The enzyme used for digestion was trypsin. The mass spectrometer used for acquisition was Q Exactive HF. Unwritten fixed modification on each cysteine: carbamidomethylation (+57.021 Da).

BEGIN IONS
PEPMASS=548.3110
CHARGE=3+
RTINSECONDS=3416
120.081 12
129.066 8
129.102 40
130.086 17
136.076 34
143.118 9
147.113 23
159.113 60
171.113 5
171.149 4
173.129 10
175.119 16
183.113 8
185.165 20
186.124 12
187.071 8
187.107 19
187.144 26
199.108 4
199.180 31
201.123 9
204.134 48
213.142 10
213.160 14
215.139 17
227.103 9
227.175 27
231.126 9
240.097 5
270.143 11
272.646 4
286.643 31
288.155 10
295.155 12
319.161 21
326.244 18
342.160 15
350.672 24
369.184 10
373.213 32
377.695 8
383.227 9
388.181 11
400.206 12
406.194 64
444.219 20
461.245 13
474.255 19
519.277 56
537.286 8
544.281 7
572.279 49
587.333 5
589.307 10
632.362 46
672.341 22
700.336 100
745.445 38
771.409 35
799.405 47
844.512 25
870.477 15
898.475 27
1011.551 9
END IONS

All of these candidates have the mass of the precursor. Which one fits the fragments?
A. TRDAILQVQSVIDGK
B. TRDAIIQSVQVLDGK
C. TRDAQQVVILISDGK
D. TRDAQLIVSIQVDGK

C, which is TRDAQQVVILISDGK. How many b and y ions match? 4 for A, 4 for B, 17 for C and 6 for D.

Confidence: 99%
Peaks accounted for:
y1 +K: 147.11
y2 +G: 204.13
y3 +D: 319.16
y4 +S: 406.19
y5 +I: 519.28
y6 +L: 632.36
y7 +I: 745.45
y8 +V: 844.51
b4: 444.22
b5 +Q: 572.28
b5(2+): 286.64
b6 +Q: 700.34
b6(2+): 350.67
b7 +V: 799.41
b7(2+): 400.21
b8 +V: 898.48
b9 +I: 1011.55
y1-H2O: 129.10
y1-NH3: 130.09
y2-H2O: 186.12
y2-NH3: 187.11
y4-H2O: 388.18
b6-NH3(2+): 342.16
a5: 544.28
a6: 672.34
a7: 771.41
a8: 870.48
int(IS-CO): 173.13
int(IS-H2O): 183.11
int(VI-CO): 185.17
int(DA): 187.07
int(IL-CO): 199.18
int(IS): 201.12
int(VI): 213.16
int(IL): 227.18
int(VIL): 326.24